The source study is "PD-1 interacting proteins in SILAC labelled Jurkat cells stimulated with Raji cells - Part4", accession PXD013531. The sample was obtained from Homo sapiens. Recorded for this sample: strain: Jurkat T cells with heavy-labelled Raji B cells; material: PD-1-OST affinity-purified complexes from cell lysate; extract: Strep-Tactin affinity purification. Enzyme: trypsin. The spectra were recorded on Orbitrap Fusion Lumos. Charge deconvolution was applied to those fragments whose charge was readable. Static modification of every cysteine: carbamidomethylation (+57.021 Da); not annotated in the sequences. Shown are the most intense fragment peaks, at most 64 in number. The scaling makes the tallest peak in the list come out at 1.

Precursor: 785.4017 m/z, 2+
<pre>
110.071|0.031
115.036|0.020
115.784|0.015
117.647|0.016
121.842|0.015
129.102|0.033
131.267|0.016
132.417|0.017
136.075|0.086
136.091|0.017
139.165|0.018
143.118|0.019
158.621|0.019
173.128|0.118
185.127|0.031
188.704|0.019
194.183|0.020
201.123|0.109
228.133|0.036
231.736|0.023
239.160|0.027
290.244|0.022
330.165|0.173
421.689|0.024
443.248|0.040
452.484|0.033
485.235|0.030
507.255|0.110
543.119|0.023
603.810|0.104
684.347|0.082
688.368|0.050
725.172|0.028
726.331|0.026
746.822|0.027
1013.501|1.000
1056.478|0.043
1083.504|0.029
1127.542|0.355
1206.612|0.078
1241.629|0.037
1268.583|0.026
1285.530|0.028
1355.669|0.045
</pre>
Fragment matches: y1 +R(+10.01) = 185.127 | y6 = 688.368 | y9 +PNN = 1013.501 | y9^2 = 507.255 | y10 +N = 1127.542 | b2 +SL = 201.123 | b3 +E = 330.165 | b4 +L = 443.248 | a2 = 173.128 | internal LN = 228.133
Possible identities:
1. SLELNPNNSTAMLR(+10.01) (prob. 80%)
2. something unlisted (prob. 20%)
Neutral mass: 1568.789 Da